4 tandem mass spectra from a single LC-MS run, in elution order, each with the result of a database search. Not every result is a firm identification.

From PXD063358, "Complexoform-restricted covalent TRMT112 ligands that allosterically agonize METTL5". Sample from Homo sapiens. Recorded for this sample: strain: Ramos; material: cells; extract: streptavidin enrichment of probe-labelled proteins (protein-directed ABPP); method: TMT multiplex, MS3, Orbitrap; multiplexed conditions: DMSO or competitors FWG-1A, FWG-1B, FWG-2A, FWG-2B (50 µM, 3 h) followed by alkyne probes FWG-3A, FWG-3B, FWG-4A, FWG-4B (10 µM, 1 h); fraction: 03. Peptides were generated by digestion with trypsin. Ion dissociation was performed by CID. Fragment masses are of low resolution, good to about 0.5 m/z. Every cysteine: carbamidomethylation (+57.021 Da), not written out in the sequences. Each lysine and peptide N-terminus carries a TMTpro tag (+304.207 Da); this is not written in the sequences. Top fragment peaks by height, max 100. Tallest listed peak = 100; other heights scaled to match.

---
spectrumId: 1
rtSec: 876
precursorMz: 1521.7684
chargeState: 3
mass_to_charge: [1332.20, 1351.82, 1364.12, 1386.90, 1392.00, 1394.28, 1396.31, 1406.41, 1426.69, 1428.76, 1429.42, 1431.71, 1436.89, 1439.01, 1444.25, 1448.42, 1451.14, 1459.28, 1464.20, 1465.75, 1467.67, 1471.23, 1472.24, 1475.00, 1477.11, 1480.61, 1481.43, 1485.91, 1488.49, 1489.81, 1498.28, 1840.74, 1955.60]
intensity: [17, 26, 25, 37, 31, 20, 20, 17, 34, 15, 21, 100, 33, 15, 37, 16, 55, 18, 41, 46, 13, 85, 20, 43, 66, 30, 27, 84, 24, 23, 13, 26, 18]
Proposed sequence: no reliable match

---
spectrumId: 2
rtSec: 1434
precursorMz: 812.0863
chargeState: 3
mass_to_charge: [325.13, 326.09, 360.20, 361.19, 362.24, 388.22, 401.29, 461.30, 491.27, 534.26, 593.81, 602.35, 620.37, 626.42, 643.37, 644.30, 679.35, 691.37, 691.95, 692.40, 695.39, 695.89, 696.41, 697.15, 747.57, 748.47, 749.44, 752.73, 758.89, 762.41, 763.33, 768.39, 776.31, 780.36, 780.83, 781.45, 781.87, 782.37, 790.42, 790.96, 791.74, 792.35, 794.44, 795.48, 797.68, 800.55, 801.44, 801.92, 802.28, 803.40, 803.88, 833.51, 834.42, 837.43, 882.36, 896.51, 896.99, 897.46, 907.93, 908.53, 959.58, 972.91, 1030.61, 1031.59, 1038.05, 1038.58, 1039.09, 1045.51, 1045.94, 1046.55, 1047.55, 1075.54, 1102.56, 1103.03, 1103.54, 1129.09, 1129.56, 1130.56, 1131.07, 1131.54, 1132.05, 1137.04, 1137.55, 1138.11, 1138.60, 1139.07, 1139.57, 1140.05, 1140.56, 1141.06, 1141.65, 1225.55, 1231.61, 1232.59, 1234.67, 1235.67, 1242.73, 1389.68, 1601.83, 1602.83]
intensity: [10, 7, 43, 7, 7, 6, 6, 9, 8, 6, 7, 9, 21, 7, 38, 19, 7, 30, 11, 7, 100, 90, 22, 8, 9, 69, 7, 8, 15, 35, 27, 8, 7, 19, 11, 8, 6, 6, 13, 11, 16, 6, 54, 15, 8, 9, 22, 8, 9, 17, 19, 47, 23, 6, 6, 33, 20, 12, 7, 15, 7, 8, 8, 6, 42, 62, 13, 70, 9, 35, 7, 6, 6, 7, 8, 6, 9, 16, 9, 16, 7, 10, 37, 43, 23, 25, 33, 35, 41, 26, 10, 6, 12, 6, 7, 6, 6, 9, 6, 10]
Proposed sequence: unknown

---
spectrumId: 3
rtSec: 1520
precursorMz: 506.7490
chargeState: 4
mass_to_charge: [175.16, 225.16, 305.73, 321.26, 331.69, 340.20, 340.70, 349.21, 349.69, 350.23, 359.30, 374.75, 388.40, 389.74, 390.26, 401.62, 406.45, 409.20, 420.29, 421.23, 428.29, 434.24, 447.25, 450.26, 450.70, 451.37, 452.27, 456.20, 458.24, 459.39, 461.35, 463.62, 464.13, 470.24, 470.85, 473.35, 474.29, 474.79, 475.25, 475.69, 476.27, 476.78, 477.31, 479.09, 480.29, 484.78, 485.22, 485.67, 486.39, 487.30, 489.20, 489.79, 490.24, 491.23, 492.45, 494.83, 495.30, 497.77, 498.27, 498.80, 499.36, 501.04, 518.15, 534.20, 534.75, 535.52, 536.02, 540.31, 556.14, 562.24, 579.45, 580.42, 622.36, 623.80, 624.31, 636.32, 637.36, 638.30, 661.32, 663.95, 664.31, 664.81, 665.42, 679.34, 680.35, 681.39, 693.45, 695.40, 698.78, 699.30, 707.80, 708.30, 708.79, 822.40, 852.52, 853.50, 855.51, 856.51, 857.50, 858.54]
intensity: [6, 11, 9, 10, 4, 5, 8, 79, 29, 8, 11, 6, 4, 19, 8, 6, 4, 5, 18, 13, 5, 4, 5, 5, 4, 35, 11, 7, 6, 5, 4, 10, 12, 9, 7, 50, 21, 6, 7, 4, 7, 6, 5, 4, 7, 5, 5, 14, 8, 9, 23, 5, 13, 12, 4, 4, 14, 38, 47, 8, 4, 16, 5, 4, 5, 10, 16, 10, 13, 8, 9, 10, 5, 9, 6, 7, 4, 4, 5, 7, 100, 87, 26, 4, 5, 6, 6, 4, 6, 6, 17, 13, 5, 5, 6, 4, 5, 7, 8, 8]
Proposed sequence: DSEADRFSDSHNALR [probable, 95%]
PTMs: only the fixed ones | Theoretical neutral mass: 2022.9680 Da | Precursor mass error: -0.5 ppm | Organism: Homo sapiens | Order not fixed by the main ion series: S2-E3, A4-D5, R6-D9, A13-L14
Ions assigned:
mz,ion
664.31,b9++
349.21,y6++
473.35,y4
474.29,y4 isotope
420.29,b1
707.80,b10++
556.14,b12+++
359.30,y3
305.73,y5++
636.32,b3
175.16,y1
822.40,b5

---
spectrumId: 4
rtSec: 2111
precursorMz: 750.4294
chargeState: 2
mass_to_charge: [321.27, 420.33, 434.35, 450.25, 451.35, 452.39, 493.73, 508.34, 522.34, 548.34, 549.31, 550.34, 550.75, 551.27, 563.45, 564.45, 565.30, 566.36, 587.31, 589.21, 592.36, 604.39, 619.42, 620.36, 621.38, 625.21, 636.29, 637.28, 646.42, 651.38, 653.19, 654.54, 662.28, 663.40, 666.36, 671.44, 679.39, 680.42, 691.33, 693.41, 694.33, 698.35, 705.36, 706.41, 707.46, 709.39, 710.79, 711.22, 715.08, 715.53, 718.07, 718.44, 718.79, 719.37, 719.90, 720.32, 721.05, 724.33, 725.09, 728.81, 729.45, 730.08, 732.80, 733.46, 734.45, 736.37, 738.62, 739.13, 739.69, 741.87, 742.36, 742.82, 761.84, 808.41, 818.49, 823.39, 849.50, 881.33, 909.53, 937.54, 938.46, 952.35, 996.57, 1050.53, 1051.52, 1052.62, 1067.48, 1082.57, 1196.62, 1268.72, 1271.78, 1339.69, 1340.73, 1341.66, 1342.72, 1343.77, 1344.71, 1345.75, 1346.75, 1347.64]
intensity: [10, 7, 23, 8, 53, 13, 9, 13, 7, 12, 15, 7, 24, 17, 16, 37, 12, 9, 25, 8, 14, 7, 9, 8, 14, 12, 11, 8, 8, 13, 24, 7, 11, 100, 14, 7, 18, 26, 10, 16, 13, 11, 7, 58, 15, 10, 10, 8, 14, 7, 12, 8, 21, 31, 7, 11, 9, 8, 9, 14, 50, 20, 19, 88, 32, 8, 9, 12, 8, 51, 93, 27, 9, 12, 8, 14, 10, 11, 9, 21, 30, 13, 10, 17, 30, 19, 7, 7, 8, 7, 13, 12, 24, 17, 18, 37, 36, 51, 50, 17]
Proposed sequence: not identified